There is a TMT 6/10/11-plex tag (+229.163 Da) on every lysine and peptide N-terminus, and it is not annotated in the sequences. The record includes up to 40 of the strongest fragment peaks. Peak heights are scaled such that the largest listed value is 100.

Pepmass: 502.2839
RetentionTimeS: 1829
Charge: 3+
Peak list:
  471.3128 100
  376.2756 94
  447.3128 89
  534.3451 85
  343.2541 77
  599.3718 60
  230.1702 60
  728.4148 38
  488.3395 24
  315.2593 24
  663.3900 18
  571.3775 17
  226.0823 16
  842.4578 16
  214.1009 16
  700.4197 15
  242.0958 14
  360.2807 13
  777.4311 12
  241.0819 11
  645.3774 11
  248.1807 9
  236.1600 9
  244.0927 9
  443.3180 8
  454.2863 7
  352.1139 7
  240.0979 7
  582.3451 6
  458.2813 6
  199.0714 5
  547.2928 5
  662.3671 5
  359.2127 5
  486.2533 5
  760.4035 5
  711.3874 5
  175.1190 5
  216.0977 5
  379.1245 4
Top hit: IQQENESAK (near certain, 99%)
Modifications: only the fixed ones
Error: +0.0 ppm
Bonds covered: 8 of 8
From protein: Kinesin heavy chain (Khc, P17210)
Location: 493-501
Order not shown by the fragments: none
Peaks accounted for: 376.2756 -> y(1), 447.3128 -> y(2), 534.3451 -> y(3), 663.3900 -> y(4), 777.4311 -> y(5), 343.2541 -> b(1), 471.3128 -> b(2), 599.3718 -> b(3), 728.4148 -> b(4), 842.4578 -> b(5), 645.3774 -> y(4)-H2O, 760.4035 -> y(5)-NH3, 454.2863 -> b(2)-NH3, 582.3451 -> b(3)-NH3, 711.3874 -> b(4)-NH3, 315.2593 -> a(1), 443.3180 -> a(2), 571.3775 -> a(3), 700.4197 -> a(4), 216.0977 -> internal-EN-CO, 226.0823 -> internal-EN-H2O, 244.0927 -> internal-EN, 230.1702 -> whole tag

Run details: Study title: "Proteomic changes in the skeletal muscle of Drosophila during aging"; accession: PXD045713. Species sampled: Drosophila melanogaster. Sample details: run type: fraction series; strain: w1118; material: thorax (skeletal muscle), male; mixed conditions: age 1 week and 8 weeks; fraction: 8. The proteins underwent trypsin digestion. Fragmentation by HCD; spectra measured on Orbitrap Fusion.